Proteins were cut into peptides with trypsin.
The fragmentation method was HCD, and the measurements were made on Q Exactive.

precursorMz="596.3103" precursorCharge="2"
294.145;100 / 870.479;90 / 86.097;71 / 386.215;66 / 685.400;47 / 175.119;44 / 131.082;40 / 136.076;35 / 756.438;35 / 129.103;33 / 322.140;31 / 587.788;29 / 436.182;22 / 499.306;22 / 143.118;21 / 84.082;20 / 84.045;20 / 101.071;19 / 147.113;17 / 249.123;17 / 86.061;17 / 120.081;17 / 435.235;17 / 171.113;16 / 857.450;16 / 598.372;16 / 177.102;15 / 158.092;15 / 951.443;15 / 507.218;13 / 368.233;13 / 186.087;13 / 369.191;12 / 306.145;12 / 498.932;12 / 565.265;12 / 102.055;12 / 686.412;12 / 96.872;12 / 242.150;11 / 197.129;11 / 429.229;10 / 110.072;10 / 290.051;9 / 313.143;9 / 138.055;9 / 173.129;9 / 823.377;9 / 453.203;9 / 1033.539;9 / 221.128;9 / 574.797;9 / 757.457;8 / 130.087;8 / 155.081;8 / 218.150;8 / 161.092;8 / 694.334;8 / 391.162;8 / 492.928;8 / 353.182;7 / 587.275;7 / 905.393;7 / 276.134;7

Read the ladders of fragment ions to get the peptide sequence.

The uncharged mass of the precursor at m/z 596.3103 (2+) is 1190.606 Da.

y-ion series, C-terminus onward, starting at 19.018 (water plus a proton):
y1 175.119: +156.101 = R
y3 386.215: +211.096 = possibly N + P (order not shown)
y5 598.372: +212.157 = possibly L/I + V (order not shown)
y6 685.400: +87.028 = S
y7 756.438: +71.038 = A
y8 870.479: +114.041 = N
y9 1033.539: +163.060 = Y
Between the last y ion and the whole peptide (MH+): 158.07 = T with the terminal +57.02

In the b series, reading runs from the N-terminus and begins at a proton (1.007):
b(n) 322.140: +321.133 = a stretch that the mass alone does not identify
b(n) 436.182: +114.042 = N
b(n) 507.218: +71.036 = A

Sequence with mass gaps: (cam)-TYNAS[212.157 Da][211.096 Da]R.

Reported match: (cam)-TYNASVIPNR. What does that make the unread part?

212.157: VI, 212.152 by calculation
211.096: PN, 211.096 by calculation
The whole peptide comes to 1190.604 Da, against 1190.606 measured.

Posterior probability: 85%
Fragment ions: 86.097 -> Imm-L/I, 131.082 -> a1, 136.076 -> Imm-Y, 158.092 -> y1-NH3, 175.119 -> y1, 186.087 -> internal NA, 294.145 -> a2, 322.140 -> b2, 369.191 -> y3-NH3, 386.215 -> y3, 436.182 -> b3, 507.218 -> b4, 598.372 -> y5, 685.400 -> y6, 756.438 -> y7, 870.479 -> y8, 1033.539 -> y9